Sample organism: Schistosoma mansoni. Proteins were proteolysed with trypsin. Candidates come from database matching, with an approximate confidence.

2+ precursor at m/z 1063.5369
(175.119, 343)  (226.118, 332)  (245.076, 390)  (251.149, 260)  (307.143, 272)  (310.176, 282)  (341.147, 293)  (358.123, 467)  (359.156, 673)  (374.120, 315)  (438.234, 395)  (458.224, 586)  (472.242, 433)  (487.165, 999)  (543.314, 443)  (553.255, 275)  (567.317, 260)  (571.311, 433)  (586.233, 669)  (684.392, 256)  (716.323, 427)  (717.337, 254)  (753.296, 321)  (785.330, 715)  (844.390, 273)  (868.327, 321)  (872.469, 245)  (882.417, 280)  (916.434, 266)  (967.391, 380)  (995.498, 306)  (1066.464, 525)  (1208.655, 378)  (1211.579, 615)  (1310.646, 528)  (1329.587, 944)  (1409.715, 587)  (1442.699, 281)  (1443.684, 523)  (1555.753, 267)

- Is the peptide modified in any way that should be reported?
  Modifications to report: none.

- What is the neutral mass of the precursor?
  Using (m/z − 1.00728) × 2, the mass is 2125.059 Da.

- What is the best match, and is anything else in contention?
  DKDVIILGEEVAQYDGAYK
Confidence: very strong

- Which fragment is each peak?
  226.118 b2-H2O
310.176 y2
341.147 b3-H2O
359.156 b3
438.234 y4
458.224 b4
543.314 a5
553.255 y5
571.311 b5
684.392 b6
716.323 y6
844.390 y7
1329.587 y12
1442.699 y13
1555.753 y14

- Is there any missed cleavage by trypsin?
  1 (after K2).